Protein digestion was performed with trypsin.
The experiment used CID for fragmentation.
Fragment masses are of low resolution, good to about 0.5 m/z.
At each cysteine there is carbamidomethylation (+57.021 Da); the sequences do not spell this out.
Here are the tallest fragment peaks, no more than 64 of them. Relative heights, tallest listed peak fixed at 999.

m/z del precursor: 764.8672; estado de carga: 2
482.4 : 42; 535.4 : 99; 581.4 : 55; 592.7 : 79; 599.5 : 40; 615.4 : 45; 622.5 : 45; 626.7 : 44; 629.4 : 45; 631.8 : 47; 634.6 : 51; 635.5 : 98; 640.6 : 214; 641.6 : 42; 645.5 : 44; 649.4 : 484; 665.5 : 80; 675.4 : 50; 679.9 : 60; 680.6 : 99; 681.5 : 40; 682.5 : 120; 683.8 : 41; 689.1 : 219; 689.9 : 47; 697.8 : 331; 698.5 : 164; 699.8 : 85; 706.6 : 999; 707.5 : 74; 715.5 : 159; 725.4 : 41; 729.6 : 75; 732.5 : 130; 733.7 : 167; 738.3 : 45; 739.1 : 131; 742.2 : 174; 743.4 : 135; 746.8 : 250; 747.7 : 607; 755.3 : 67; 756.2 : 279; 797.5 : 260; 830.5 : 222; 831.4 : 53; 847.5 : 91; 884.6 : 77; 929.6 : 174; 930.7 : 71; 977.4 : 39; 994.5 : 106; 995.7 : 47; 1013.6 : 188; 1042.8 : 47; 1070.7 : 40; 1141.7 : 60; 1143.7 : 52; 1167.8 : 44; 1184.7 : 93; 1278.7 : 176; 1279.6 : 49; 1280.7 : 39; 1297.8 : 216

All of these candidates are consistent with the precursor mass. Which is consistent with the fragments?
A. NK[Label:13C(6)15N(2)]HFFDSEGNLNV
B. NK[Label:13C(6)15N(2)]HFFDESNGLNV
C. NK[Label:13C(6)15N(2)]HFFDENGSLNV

Answer: A

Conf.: confident, 99%
Interpreted peaks: 706.6 [b12++], 649.4 [b11++], 756.2 [precursor-H2O++], 797.5 [b6], 830.5 [y8-NH3], 1297.8 [b11], 1013.6 [b8], 1278.7 [y11], 715.5 [y7-NH3], 732.5 [y7], 682.5 [b5], 994.5 [y9], 535.4 [b4], 1184.7 [b10], 847.5 [y8], 665.5 [b5-NH3], 884.6 [b7], 1141.7 [y10], 831.4 [y8-NH3 13C], 645.5 [y6], 1070.7 [b9]